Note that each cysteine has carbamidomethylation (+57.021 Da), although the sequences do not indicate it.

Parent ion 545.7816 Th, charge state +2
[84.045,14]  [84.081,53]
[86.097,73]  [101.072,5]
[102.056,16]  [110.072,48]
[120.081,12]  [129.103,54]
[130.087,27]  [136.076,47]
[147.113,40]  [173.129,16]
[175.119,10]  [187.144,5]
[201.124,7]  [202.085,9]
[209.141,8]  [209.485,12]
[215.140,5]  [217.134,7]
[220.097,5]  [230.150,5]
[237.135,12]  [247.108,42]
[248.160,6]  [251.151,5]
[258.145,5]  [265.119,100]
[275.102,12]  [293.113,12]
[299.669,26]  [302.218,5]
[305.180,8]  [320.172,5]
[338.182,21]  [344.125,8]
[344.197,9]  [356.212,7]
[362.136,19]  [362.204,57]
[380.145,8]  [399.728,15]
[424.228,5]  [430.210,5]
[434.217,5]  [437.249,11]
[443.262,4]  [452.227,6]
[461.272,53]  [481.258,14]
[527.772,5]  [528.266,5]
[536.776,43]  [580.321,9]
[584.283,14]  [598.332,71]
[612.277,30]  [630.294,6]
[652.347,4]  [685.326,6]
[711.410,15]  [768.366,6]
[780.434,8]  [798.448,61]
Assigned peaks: 84.05 [imm. E-H2O] | 84.08 [imm. K-NH3] | 86.10 [imm. L/I] | 102.06 [a_1+] | 110.07 [imm. H] | 129.10 [y_1-H2O+] | 130.09 [y_1-NH3+] | 136.08 [imm. Y] | 147.11 [y_1+] | 173.13 [SL-CO internal] | 201.12 [SL internal] | 209.14 [HV-CO internal] | 230.15 [y_2-H2O+] | 237.14 [HV internal] | 248.16 [y_2+] | 251.15 [LH internal] | 265.12 [a_2+] | 275.10 [b_2-H2O+] | 293.11 [b_2+] | 299.67 [y_6++] | 305.18 [y_3+] | 320.17 [SLH-H2O internal] | 338.18 [SLH internal] | 344.20 [y_4-H2O+] | 356.21 [y_7++] | 362.14 [b_3-H2O+] | 362.20 [y_4+] | 380.15 [b_3+] | 399.73 [y_8++] | 437.25 [SLHV internal] | 443.26 [y_5-H2O+] | 461.27 [y_5+] | 481.26 [y_9++] | 536.78 [p-H2O++] | 580.32 [y_6-H2O+] | 598.33 [y_6+] | 612.28 [b_5-H2O+] | 630.29 [b_5+] | 711.41 [y_7+] | 768.37 [b_7-H2O+] | 780.43 [y_8-H2O+] | 798.45 [y_8+]
Call: EYSLHVGGTK (99%)
Modified residues: none; Formula: C48H75N13O16; Calculated monoisotopic mass: 1089.5455 Da; Precursor error: +2.9 ppm; Matched intensity: 85%; Cleavages seen: 9 of 9; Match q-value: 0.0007; Specificity: one end was not made by the enzyme

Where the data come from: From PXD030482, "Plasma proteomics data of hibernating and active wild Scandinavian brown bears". Sample source (organism): Ursus arctos arctos. Recorded for this sample: material: blood plasma (EDTA); extract: 50K MWCO filter permeate. Enzyme used for proteolysis: trypsin. Precursors were fragmented using HCD; instrument: Q Exactive HF.